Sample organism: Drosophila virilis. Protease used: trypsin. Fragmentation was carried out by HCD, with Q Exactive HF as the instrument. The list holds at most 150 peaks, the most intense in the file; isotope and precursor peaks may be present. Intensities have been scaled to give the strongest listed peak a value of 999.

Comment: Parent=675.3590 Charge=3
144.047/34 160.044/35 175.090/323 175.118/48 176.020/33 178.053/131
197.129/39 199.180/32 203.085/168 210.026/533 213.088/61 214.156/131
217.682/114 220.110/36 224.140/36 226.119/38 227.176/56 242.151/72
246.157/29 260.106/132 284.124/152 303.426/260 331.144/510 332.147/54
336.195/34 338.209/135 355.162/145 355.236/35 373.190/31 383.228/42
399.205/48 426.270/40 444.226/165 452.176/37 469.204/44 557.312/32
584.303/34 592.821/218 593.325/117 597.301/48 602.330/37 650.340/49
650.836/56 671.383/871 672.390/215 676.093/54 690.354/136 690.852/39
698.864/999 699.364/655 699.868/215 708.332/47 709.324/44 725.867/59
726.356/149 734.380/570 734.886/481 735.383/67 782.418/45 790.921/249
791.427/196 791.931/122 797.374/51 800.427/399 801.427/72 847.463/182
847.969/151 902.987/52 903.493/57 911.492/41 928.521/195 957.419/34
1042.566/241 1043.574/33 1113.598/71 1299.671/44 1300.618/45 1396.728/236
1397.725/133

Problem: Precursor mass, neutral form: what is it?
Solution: Multiplying (m/z − 1.00728) by 3 gives a neutral mass of 2023.055 Da.

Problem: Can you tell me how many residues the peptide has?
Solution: It contains 19 residues.

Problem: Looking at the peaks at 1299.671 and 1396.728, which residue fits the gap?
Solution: The spacing comes out at 97.057. That corresponds to proline (P), residue mass 97.053.

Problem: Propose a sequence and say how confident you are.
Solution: AMQLLAPDAANKEPQSLAR
Confidence in the match: 99%
Competing matches: none in contention

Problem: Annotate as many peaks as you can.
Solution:
mz,ion
175.118,y(1)+ +R
246.157,y(2)+ +A
671.383,y(6)+
336.195,y(6)++
800.427,y(7)+ +E
928.521,y(8)+ +K
1042.566,y(9)+ +N
1113.598,y(10)+ +A
592.821,y(11)++ +A
1299.671,y(12)+ +D
650.340,y(12)++
1396.728,y(13)+ +P
698.864,y(13)++
734.380,y(14)++ +A
790.921,y(15)++ +L
847.463,y(16)++ +L
911.492,y(17)++ +Q
203.085,b(2)+ +AM
331.144,b(3)+ +Q
444.226,b(4)+ +L
557.312,b(5)+ +L
725.867,b(14)++
782.418,y(7)-H2O+
584.303,y(11)-NH3++
690.354,y(13)-NH3++
902.987,y(17)-NH3++
175.090,a(2)+
199.180,internal LL-CO
213.088,internal PD
214.156,internal QL-CO
226.119,internal PQ
227.176,internal LL
242.151,internal QL
260.106,internal MQ
284.124,internal APD
355.162,internal EPQ
355.236,internal QLL
373.190,internal MQL
426.270,internal QLLA
469.204,internal PDAAN
597.301,internal PDAANK
332.147,b(3)+ isotope
593.325,y(11)++ isotope
650.836,y(12)++ isotope
672.390,y(6)+ isotope
690.852,y(13)-NH3++ isotope
699.364,y(13)++ isotope
699.868,y(13)++ 2nd isotope
734.886,y(14)++ isotope
735.383,y(14)++ 2nd isotope
791.427,y(15)++ isotope
791.931,y(15)++ 2nd isotope
801.427,y(7)+ isotope
847.969,y(16)++ isotope
903.493,y(17)-NH3++ isotope
1043.574,y(9)+ isotope
1397.725,y(13)+ isotope

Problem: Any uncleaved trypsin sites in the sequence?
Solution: 1, on the C-terminal side of K12.

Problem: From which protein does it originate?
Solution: Uncharacterized protein, isoform A (Dvir\GJ23558, B4LW50), residues 1125 to 1143; it is shared, with other genes numbering 1.

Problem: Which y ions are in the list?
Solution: y1, y2, y6, y7, y8, y9, y10, y11, y12, y13, y14, y15, y16 and y17.